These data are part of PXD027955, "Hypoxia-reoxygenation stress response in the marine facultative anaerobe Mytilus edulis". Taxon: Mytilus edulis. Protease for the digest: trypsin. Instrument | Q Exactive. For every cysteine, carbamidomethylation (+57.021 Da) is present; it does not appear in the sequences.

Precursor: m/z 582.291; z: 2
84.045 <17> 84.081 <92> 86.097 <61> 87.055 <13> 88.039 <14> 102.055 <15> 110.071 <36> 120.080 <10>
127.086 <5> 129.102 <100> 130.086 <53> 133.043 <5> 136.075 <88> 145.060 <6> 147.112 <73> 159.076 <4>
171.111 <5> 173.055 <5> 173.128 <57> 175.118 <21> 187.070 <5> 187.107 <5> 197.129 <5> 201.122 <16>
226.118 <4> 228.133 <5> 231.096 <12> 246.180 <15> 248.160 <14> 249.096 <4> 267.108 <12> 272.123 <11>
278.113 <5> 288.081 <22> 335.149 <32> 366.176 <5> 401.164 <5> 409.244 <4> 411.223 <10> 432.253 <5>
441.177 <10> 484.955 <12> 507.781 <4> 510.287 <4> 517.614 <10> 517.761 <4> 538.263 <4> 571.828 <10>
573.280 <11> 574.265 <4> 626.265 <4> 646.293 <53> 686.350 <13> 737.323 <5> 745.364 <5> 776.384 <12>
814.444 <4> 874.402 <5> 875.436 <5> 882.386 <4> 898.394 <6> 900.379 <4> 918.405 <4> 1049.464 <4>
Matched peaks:
m/z 129.102: y1-H2O
m/z 84.081: K-NH3 immonium
m/z 136.075: Y immonium
m/z 147.112: y1
m/z 130.086: y1-NH3
m/z 84.045: E-H2O immonium
m/z 246.180: y2
m/z 102.055: a1
m/z 686.350: y5
m/z 87.055: N immonium
m/z 573.280: parent-H2O++
m/z 441.177: internal NYY
m/z 737.323: b6-H2O
m/z 187.070: b2
m/z 918.405: b7
m/z 900.379: b7-H2O
m/z 814.444: y6
m/z 409.244: y3
m/z 517.761: y8++
m/z 574.265: b5-H2O
m/z 159.076: a2
Match: EGYKNYYVK
Confidence: 0.99
Modifications: none
Theoretical neutral mass: 1162.5659 Da
Share of listed intensity explained: 50%
Bonds covered: 7 of 8
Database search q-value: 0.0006
Source protein: Integrin beta (MEDL_52080, A0A8S3UF43)
Residues whose order the peaks leave open: N5-Y6